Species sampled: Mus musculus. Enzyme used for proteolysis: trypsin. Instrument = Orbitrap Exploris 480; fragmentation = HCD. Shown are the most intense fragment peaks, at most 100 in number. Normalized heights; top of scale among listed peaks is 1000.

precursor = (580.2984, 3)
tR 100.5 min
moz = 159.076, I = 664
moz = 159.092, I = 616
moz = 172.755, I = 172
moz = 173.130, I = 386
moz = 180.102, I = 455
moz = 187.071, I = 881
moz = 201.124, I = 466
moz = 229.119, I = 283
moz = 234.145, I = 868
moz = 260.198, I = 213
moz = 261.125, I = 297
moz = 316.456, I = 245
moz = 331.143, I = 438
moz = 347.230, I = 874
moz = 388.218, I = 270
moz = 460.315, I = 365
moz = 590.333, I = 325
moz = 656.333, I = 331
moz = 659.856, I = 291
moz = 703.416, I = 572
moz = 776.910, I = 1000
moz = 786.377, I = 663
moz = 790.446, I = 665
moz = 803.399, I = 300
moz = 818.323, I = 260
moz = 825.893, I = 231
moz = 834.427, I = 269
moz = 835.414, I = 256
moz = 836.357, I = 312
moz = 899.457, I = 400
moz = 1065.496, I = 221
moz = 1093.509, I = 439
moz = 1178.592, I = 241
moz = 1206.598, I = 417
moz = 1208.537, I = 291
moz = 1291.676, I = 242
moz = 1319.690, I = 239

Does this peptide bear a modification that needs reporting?
Modifications to report: none.

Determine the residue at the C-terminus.
K, that is, lysine.

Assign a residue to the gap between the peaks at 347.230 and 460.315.
Gap 113.085: leucine or isoleucine (L/I), residue mass 113.084.

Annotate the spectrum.
159.076 (a2); 159.092 (Imm-W); 173.130 (internal SL-CO); 187.071 (b2); 201.124 (internal SL); 234.145 (y2); 331.143 (internal SGW); 347.230 (y3); 460.315 (y4); 659.856 (y12^2+); 703.416 (y6); 776.910 (y14^2+); 790.446 (y7); 834.427 (y15^2+); 836.357 (b8); 1065.496 (a11); 1093.509 (b11)

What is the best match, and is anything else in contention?
ADSFDRGSLSGWILSK 99%